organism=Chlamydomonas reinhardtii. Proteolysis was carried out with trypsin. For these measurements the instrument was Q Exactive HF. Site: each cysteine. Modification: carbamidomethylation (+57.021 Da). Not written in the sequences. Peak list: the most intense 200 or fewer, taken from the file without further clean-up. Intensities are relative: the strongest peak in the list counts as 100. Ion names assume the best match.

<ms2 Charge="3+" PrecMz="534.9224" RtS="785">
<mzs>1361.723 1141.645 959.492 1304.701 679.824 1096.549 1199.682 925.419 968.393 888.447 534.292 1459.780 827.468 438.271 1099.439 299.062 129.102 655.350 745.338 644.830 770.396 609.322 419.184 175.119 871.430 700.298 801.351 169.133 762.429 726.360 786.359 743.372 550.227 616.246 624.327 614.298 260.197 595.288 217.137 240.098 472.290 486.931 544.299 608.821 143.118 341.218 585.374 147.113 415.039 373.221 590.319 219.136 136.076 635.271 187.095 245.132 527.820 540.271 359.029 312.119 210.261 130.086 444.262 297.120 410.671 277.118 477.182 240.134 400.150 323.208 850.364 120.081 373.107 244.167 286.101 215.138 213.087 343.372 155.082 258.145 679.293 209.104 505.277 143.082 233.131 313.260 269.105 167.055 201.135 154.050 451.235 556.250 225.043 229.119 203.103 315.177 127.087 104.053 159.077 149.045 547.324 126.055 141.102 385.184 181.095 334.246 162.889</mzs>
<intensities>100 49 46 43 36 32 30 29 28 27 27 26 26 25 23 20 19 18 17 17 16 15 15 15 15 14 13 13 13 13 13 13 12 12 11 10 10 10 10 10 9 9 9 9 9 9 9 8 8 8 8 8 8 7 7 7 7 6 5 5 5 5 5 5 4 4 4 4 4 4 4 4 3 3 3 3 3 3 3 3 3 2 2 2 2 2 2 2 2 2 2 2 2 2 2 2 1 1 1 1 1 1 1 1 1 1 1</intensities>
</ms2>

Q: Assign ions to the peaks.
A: 147.113 is y1 +K | 260.197 is y2 +I | 888.447 is y7 | 959.492 is y8 +A | 1096.549 is y9 +H | 614.298 is y10++ +M | 679.824 is y11++ +M | 745.338 is y12++ +M | 245.132 is b2 +LM | 129.102 is y1-H2O | 130.086 is y1-NH3 | 871.430 is y7-NH3 | 217.137 is a2 | 400.150 is int. MMH | 104.053 is M immonium

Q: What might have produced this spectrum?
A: LMMMHANNREDIK
Confidence in the match: very high
Another precursor seems to contribute: GISM[+15.9949]PPKQPDVPPPK [z=3] - 244.167 is y2 | 258.145 is b3 | 341.218 is y3 | 438.271 is y4 | 1199.682 is y11